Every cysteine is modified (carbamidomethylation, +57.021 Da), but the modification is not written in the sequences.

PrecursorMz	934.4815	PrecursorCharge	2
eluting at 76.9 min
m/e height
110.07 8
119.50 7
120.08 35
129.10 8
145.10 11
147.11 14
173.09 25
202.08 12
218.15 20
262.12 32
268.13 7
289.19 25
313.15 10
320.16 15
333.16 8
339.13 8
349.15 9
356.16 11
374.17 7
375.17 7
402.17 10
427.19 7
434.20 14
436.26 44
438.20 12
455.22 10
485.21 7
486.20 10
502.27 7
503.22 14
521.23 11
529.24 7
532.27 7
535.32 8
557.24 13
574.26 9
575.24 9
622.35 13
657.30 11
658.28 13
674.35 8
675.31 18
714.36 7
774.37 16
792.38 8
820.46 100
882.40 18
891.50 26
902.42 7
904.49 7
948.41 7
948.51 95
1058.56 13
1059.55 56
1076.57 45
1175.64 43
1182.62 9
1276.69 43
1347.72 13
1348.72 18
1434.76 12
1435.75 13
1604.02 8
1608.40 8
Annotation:
147.11  y1 +K
218.15  y2 +A
289.19  y3 +A
436.26  y4 +F
535.32  y5 +V
622.35  y6 +S
820.46  y8 +PT
891.50  y9 +A
948.51  y10 +G
1076.57  y11 +Q
1175.64  y12 +V
1276.69  y13 +T
1347.72  y14 +A
1434.76  y15 +S
173.09  b2 +TA
320.16  b3 +F
434.20  b4 +N
521.23  b5 +S
792.38  b8 +ATV
129.10  y1-H2O
1058.56  y11-H2O
1059.55  y11-NH3
503.22  b5-H2O
574.26  b6-H2O
575.24  b6-NH3
675.31  b7-H2O
774.37  b8-H2O
145.10  a2
202.08  int. NS
262.12  int. FN
333.16  int. AFN
349.15  int. FNS
374.17  int. NSAT
532.27  int. PTSVF
120.08  imm F
1348.72  y14 13C
1435.75  y15 13C
Putative IDs:
#1 TAFNSATVQGAPTSVFAAK | confident
Mods: none; Elemental formula: C83H130N22O27; Theoretical neutral mass: 1866.9476 Da; Share of listed intensity explained: 78%; Bond coverage: 16 of 18; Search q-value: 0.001

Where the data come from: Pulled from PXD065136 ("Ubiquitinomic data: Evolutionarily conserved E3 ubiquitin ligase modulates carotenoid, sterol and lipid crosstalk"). The origin of the sample is Phaffia rhodozyma. Sample conditions: strain: CBS 6938; genotype: wild type; material: cells; time: 12 h culture; extract: K-ε-GG ubiquitin remnant peptide enrichment. The enzyme used for digestion was trypsin. Precursors were fragmented using HCD; instrument: Q Exactive HF-X.